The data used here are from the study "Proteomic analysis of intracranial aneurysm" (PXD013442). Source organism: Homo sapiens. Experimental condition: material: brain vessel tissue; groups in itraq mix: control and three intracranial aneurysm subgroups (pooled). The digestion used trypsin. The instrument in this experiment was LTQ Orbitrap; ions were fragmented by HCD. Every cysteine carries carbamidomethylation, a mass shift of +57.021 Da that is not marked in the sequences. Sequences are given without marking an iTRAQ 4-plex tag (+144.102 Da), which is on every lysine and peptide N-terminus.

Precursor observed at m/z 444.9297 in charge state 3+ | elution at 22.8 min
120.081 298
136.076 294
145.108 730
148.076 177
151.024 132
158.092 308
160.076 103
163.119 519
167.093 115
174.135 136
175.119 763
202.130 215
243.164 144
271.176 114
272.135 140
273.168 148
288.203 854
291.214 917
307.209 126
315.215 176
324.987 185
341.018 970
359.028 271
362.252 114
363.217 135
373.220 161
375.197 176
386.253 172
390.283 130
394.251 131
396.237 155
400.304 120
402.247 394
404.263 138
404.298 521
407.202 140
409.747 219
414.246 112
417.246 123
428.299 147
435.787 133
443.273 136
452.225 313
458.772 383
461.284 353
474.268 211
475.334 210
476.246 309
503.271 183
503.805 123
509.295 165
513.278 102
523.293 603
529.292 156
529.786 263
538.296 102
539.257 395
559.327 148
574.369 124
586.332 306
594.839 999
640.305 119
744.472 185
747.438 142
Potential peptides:
- LQEKEELR	almost certain, 99%
Mass error: +1.5 ppm
Share of listed intensity explained: 30%
Bonds covered: 7 of 7
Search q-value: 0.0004
Observed mass: 1331.767 Da
Fragment matches: 145.108 cleaved tag | 158.092 y1-NH3 | 175.119 y1 | 271.176 y2-NH3 | 288.203 y2 | 386.253 b2 | 394.251 b4^2 | 409.747 y5^2 | 417.246 y3 | 458.772 b5^2 | 474.268 y6^2 | 523.293 b6^2 | 529.292 y7-H2O^2 | 529.786 y7-NH3^2 | 538.296 y7^2